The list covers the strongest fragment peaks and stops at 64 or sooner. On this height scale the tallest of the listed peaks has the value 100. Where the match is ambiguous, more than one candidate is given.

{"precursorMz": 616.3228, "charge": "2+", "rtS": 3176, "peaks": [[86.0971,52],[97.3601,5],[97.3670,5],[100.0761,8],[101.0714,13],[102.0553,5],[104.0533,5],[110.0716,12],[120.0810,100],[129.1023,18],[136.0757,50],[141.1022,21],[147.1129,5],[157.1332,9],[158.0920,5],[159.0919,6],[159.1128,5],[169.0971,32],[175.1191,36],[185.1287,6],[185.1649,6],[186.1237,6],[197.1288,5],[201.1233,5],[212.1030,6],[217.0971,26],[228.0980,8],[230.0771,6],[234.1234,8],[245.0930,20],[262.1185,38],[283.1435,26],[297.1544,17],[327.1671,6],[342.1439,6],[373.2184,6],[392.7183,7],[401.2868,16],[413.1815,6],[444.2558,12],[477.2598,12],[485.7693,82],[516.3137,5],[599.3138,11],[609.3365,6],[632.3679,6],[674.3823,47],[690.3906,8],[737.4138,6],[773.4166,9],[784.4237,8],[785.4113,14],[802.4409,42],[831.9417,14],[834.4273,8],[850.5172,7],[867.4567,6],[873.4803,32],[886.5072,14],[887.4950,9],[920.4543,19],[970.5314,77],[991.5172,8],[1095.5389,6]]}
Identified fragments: 175.1191 y1 +R, 401.2868 y3 +LL, 516.3137 y4 +D, 674.3823 y6 +GT, 802.4409 y7 +Q, 873.4803 y8 +A, 970.5314 y9 +P, 485.7693 y9++, 262.1185 b2 +FN, 158.0920 y1-NH3, 784.4237 y7-H2O, 785.4113 y7-NH3, 392.7183 y7-H2O++, 477.2598 y9-NH3++, 245.0930 b2-NH3, 342.1439 b3-NH3, 413.1815 b4-NH3, 234.1234 a2, 141.1022 PA-CO internal, 169.0971 PA internal, 212.1030 NP internal, 297.1544 PAQ internal, 86.0971 Imm-L/I, 101.0714 Imm-Q, 120.0810 Imm-F
Candidate: FNPAQGTDLLR
Conf.: 0.99
Molecular formula: C54H86N16O17
Monoisotopic mass: 1230.6357 Da
Explained intensity: 64%
Bonds covered: 7 of 10
Source protein: DUF484 family protein (Pden_2500, A1B4Z3)
Location: 210-220
Species: Paracoccus denitrificans
Precursor neutral mass: 1230.631 Da

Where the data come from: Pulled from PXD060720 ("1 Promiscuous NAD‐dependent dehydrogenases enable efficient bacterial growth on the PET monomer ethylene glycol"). Origin (species): Paracoccus denitrificans SD1. Recorded for this sample: material: cells. The peptides come from proteins digested with trypsin. The measurements used Orbitrap Exploris 480 as the mass spectrometer and HCD for fragmentation.